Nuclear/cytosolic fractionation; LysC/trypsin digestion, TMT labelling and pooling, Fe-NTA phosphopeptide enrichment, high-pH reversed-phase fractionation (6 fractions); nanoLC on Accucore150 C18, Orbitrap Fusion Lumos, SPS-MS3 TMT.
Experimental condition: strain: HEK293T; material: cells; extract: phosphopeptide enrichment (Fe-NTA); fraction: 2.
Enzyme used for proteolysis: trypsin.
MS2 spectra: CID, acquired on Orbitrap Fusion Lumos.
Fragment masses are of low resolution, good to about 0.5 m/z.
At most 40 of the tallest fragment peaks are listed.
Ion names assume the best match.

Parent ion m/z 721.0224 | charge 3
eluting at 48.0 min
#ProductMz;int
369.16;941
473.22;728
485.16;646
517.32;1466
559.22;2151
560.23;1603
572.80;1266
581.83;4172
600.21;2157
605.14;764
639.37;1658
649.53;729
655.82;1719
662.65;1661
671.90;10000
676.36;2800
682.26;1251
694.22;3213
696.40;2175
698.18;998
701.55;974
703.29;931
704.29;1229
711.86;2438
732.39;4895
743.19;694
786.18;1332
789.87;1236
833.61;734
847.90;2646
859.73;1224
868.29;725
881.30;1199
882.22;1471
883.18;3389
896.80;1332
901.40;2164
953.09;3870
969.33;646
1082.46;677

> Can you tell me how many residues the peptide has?
15 residues long.

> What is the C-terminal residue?
R, arginine.

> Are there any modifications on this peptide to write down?
Yes. What should be reported: a TMT 6/10/11-plex tag on the N-terminus, phosphorylation on S3 and a TMT 6/10/11-plex tag on K9.

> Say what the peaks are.
369.16: y3+ +PPR | 676.36: y6+ +PPL | 517.32: y7++ +K(+229.16) | 581.83: y8++ +E | 639.37: y9++ +D | 704.29: y10++ +E | 732.39: y11++ +G | 789.87: y12++ +D | 698.18: b4+ | 485.16: b3-H3PO4+ | 600.21: b4-H3PO4+ | 901.40: b7-H3PO4+ | 694.22: b9-H3PO4++ | 847.90: b12-H3PO4++ | 896.80: b13-H3PO4++ or b12++

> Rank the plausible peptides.
(+229.16)-DAS(+79.97)DGEDEK(+229.16)PPLPPR [near certain]

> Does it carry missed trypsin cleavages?
Missed cleavages: none.

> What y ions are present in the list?
y3, y6, y7, y8, y9, y10, y11 and y12.

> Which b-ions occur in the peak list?
b4.

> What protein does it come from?
Phosphatidylinositol 3,4,5-trisphosphate 5-phosphatase 2 (INPPL1, O15357), residues 130 to 144.